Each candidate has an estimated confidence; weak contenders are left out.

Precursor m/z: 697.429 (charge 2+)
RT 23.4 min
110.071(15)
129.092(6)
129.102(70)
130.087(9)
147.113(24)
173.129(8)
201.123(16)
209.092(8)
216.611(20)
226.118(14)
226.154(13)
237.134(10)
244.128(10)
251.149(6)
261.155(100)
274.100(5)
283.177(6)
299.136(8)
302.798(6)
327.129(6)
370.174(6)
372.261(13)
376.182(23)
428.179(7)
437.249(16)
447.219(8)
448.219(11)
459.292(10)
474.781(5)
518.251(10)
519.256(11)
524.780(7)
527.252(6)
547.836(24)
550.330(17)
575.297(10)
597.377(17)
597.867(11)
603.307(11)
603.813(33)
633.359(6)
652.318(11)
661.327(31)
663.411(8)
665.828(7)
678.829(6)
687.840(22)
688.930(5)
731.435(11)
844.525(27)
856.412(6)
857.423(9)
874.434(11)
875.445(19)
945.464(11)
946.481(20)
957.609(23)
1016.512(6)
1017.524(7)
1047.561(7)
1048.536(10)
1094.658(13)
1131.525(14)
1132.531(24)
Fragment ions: 110.071 imm H; 129.102 y1-H2O; 130.087 y1-NH3; 147.113 y1; 173.129 a2; 201.123 b2; 372.261 y3; 437.249 b4; 459.292 y4; 547.836 y10^2; 550.330 b5; 597.377 y11^2; 663.411 b6; 731.435 y7; 844.525 y8; 957.609 y9; 1094.658 y10
ID: TVVHLLSGKSPKK
Certainty: very strong
Monoisotopic mass: 1392.8453 Da
Protein: Treacle protein (Tcof1, O08784)
Location: 145-157
Order not shown by the fragments: T1-V2, S7-K9, P11-K12

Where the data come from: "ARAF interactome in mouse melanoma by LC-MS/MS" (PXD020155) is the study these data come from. Species sampled: Mus musculus. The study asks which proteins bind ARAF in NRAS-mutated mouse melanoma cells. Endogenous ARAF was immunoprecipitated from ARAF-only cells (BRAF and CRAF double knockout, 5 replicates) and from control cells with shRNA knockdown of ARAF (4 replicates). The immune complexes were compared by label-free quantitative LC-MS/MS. Experimental condition: strain: NRAS-mutated mouse melanoma cells; material: cultured melanoma cells; medium: HAM F-12 with 10% fetal bovine serum; extract: anti-ARAF immunoprecipitation, on-bead tryptic digest. Enzyme: trypsin. Tandem mass spectra were obtained on Q Exactive HF-X by means of HCD fragmentation.